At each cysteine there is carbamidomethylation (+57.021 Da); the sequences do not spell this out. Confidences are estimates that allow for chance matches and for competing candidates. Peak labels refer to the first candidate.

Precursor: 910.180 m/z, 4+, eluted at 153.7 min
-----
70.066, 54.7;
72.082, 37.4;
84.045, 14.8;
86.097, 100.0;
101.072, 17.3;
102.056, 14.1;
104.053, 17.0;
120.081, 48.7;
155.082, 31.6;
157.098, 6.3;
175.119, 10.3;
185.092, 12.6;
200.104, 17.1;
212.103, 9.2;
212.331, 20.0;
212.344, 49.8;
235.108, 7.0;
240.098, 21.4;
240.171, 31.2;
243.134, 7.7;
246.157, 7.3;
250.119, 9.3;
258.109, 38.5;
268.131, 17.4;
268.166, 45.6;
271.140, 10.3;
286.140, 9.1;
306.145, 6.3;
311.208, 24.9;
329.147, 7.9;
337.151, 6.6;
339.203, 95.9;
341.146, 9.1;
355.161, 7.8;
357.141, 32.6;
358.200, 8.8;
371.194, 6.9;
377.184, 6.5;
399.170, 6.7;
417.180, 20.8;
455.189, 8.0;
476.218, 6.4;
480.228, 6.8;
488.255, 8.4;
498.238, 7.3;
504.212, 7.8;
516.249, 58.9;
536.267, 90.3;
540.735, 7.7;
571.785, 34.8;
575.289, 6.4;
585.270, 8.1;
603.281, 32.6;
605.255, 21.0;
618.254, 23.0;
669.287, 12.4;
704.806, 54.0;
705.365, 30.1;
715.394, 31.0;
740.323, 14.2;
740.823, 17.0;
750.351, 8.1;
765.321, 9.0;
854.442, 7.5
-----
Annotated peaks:
| m/z | ion |
|---|---|
| 175.119 | y_1 |
| 246.157 | y_2 |
| 715.394 | y_6 |
| 358.200 | y_6++ |
| 536.267 | y_10++ |
| 571.785 | y_11++ |
| 705.365 | y_14++ |
| 212.103 | b_2 |
| 341.146 | b_3 |
| 455.189 | b_4 |
| 618.254 | b_5 |
| 765.321 | b_6 |
| 268.131 | PST-H2O internal |
| 268.166 | PGI internal |
| 271.140 | QAA internal |
| 286.140 | PST internal |
| 306.145 | AFS internal |
| 329.147 | EQA internal |
| 339.203 | PGIA internal |
| 357.141 | PSGD internal |
| 371.194 | IEQ internal |
| 377.184 | AAFS internal |
| 417.180 | PSTM internal |
| 504.212 | PENY internal |
| 516.249 | PSTMV internal |
| 70.066 | immonium P |
| 72.082 | immonium V |
| 84.045 | immonium E-H2O |
| 86.097 | immonium L/I |
| 101.072 | immonium Q |
| 102.056 | immonium E |
| 104.053 | immonium M |
| 120.081 | immonium F |
Top hit: NPENYFSDIEQAAFSPSTMVPGIAPSGDPMLQAR - 90%
Formula: C159H241N41O53S2
Share of listed intensity explained: 64%
Backbone bonds with an ion: 11 of 33
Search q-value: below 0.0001
Measured neutral mass: 3636.691 Da

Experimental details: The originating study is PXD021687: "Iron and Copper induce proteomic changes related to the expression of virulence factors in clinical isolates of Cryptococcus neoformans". The specimen is from Cryptococcus neoformans VNI. Sample conditions: strain: clinical isolate 2807 (VNI); material: cytoplasmic protein extract of yeast cells; medium: minimal medium. Enzyme used for proteolysis: trypsin. The instrument was Q Exactive HF.